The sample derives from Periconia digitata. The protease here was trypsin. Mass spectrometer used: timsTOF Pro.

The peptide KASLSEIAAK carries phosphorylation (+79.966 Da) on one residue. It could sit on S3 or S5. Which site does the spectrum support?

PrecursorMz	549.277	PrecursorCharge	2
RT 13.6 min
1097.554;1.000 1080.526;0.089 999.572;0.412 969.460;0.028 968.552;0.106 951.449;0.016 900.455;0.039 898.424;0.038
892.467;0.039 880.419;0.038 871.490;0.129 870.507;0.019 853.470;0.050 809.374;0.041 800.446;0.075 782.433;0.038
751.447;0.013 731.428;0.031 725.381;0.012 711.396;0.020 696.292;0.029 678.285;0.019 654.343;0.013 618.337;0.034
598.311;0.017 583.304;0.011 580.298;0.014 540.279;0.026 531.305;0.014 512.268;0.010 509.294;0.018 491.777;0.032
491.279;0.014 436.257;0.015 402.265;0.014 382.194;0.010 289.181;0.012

S3 accounts for y6 at 618.337 and y7 at 731.428, which S5 cannot do. The peptide is KAS[+79.9663]LSEIAAK; the site is S3.

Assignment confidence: confident, 98%
Peak assignments: 289.181 y3; 402.265 y4; 531.305 y5; 618.337 y6; 731.428 y7; 898.424 y8; 969.460 y9; 696.292 b6; 809.374 b7; 880.419 b8; 951.449 b9; 800.446 y8-98; 871.490 y9-98; 598.311 b6-98; 678.285 b6-18; 711.396 b7-98; 782.433 b8-98; 853.470 b9-98; 540.279 prec-18^2; 1097.554 prec